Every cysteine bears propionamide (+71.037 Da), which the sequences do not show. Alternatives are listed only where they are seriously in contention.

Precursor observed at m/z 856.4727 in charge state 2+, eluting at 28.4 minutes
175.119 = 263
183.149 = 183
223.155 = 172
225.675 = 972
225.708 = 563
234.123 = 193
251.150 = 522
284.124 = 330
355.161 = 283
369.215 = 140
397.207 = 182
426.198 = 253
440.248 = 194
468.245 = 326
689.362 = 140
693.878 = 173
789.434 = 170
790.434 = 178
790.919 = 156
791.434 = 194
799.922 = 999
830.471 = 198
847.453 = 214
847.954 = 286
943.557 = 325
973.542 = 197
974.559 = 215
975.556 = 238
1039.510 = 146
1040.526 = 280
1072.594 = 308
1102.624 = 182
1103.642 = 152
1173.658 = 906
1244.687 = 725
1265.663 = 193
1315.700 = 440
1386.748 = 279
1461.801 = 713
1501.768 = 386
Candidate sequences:
  LPDAAATELEELVGKR | 90%
Mods: none
Elemental formula: C74H126N20O26
Explained intensity: 58%
Cleavages seen: 10 of 15
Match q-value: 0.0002
Order not shown by the fragments: E10-K15
Fragment matches: 175.119 (y_1), 830.471 (y_7), 943.557 (y_8), 1072.594 (y_9), 1173.658 (y_10), 1244.687 (y_11), 1315.700 (y_12), 1386.748 (y_13), 693.878 (y_13(2+)), 1501.768 (y_14), 799.922 (y_15(2+)), 397.207 (b_4), 468.245 (b_5), 790.919 (y_15-18(2+)), 183.149 (a_2), 369.215 (a_4), 440.248 (a_5), 847.453 (precursor-18(2+)), 847.954 (precursor-17(2+)), 284.124 (internal PDA), 355.161 (internal PDAA), 426.198 (internal PDAAA)

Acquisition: Cleaved with trypsin. Mass spectrometer Orbitrap Exploris 240, fragmentation HCD.